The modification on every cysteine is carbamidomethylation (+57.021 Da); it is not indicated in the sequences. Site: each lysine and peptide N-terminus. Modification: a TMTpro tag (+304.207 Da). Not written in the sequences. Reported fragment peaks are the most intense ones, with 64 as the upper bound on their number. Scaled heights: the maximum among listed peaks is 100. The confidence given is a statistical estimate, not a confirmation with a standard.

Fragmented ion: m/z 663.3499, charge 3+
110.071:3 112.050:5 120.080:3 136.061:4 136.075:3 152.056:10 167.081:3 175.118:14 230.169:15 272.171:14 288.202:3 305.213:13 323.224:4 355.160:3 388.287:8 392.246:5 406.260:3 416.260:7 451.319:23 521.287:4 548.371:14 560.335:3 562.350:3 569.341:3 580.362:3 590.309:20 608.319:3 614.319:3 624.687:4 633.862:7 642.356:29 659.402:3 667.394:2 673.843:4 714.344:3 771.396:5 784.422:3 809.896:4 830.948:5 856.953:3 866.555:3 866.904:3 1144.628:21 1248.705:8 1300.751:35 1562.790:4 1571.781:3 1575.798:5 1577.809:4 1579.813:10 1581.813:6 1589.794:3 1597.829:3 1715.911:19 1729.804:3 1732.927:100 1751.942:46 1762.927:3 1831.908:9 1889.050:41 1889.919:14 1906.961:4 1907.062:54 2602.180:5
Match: SES(+79.97)PKEPEQLR
Reliability: secure, 99%
Modifications: phosphorylation on S3; Formula: C70[13C]14H141N18[15N]4O30P; Precursor error: +0.3 ppm; Intensity explained: 23%; Bonds covered: 8 of 10; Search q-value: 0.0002; Protein: Heterogeneous nuclear ribonucleoprotein A1 (Hnrnpa1, P49312); Order not shown by the fragments: P4-K5, P7-E8
Assigned peaks:
y1: 175.118
y2: 288.202
y3: 416.260
y5: 642.356
y6: 771.396
y8: 1300.751
b1: 392.246
b2: 521.287
b6++: 673.843
b3-H3PO4: 590.309
b5-H3PO4++: 560.335
b6-H3PO4: 1248.705
internal PEQ: 355.160
internal PKE: 659.402
intact tag: 305.213

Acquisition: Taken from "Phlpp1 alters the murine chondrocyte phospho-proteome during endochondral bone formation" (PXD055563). Sample from Mus musculus. Sample conditions: material: chondrocytes; extract: phosphopeptide enriched (Fe-NTA); fraction: 01. For digestion, trypsin was used. Instrument of acquisition: Orbitrap Fusion Lumos.